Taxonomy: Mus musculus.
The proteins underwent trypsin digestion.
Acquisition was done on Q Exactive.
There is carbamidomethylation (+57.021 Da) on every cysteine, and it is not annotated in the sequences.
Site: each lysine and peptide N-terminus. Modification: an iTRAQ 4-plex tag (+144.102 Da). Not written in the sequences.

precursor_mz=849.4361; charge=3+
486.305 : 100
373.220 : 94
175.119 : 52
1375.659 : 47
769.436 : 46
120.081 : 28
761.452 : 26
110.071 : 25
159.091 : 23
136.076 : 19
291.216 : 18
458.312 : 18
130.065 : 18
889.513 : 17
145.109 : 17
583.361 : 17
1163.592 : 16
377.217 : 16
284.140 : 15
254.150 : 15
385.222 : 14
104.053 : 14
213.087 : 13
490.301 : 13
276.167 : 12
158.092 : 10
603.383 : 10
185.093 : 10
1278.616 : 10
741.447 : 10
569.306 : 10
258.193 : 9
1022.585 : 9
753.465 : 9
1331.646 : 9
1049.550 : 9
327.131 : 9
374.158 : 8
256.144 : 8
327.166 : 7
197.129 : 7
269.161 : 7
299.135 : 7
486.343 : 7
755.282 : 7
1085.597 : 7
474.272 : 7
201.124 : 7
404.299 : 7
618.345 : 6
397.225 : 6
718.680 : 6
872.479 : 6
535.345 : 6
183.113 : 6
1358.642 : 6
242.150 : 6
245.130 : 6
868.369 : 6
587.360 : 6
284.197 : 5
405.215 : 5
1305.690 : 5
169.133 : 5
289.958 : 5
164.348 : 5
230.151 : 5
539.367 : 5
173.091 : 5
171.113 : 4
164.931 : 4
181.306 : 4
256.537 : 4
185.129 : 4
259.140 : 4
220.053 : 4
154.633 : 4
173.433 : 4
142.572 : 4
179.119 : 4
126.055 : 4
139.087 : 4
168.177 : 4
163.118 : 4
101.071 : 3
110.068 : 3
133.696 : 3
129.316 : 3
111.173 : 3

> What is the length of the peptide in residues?
21 residues.

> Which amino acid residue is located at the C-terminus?
The residue is arginine (R).

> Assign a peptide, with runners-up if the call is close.
IDIPWLASMPDNCQGTILTTR
Confidence in the match: 99%

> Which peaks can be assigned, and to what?
101.071 immonium Q
104.053 immonium M
145.109 whole tag
158.092 y(1)-NH3
159.091 immonium W
175.119 y(1)
185.093 int. PD-CO
185.129 int. LA
213.087 int. PD
256.144 int. PW-CO
258.193 b(1)
259.140 y(2)-NH3
276.167 y(2)
284.140 int. PW
327.131 int. PDN
373.220 b(2)
377.217 y(3)
397.225 int. IPW
458.312 a(3)
486.305 b(3)
490.301 y(4)
583.361 b(4)
603.383 y(5)
741.447 a(5)
761.452 y(7)
769.436 b(5)
872.479 y(8)-NH3
889.513 y(8)
1022.585 b(8)-H2O
1049.550 y(9)
1163.592 y(10)
1278.616 y(11)
1358.642 y(12)-NH3
1375.659 y(12)

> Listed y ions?
y1, y2, y3, y4, y5, y7, y8, y9, y10, y11 and y12.

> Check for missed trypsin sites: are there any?
No, none.

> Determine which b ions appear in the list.
b1, b2, b3, b4 and b5.

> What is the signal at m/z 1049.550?
The peak at m/z 1049.550 is y(9): the last 9 residues (CQGTILTTR), charge 1+.